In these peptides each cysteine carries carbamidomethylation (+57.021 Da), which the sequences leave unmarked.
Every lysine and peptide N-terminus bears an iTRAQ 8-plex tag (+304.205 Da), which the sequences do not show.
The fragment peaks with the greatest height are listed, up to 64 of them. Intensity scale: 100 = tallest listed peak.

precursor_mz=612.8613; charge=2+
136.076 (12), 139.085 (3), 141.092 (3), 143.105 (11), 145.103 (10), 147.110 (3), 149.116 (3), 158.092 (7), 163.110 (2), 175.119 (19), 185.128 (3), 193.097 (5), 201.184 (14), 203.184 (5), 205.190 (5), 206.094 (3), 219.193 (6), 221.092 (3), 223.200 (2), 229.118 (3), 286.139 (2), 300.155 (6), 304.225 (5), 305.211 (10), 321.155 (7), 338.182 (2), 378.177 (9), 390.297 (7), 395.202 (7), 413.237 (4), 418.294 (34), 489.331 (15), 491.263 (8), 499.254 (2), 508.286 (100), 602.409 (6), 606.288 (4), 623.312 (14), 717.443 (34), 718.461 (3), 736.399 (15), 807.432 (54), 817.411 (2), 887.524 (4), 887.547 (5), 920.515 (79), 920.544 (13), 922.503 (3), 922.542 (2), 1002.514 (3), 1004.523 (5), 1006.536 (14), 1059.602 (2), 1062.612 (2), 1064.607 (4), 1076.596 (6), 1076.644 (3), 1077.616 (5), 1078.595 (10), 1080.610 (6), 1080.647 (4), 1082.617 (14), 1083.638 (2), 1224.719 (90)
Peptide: IAIDLGYR [99%]
Molecular formula: C49[13C]7H93N14[15N]O15; Error: -8.2 ppm; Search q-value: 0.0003; Source protein: NADP-dependent oxidoreductase domain-containing protein (AKR1B1, A0ABI7WVV1); Precursor neutral mass: 1223.708 Da; Order taken from the database: none
Interpreted peaks: 508.286 y4, 1224.719 precursor, 807.432 y7, 717.443 b4, 418.294 b1, 175.119 y1, 489.331 b2, 736.399 y6, 623.312 y5, 136.076 imm(Y), 305.211 cleaved tag, 378.177 y3-NH3, 491.263 y4-NH3, 321.155 y2-NH3, 395.202 y3, 158.092 y1-NH3, 390.297 a1, 602.409 b3, 300.155 internal AID, 887.547 b6, 193.097 internal GY-CO, 413.237 internal AIDL, 606.288 y5-NH3, 185.128 internal AI, 221.092 internal GY, 229.118 internal ID, 286.139 internal DLG, 338.182 y2

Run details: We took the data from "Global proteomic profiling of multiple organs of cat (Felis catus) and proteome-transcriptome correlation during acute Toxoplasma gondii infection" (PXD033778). organism=Felis catus. The sample: time: 7 days post-infection. The proteins were cleaved with trypsin. The peptides were measured on TripleTOF 5600.